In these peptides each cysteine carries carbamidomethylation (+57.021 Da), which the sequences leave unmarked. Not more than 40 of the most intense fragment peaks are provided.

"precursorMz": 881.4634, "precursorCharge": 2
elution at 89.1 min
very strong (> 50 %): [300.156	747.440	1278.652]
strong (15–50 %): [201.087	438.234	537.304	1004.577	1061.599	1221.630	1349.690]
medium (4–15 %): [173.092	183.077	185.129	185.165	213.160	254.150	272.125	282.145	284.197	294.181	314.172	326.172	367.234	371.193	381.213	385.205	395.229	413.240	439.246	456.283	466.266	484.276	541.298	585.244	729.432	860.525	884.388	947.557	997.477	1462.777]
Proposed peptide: no peptide assigned

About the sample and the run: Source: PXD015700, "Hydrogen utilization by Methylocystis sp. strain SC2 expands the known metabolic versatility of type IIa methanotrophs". Source species: Methylocystis hydrogenophila. Sample conditions: strain: SC2; material: cells. Digestion of the proteins employed trypsin. Spectrometer: Q Exactive.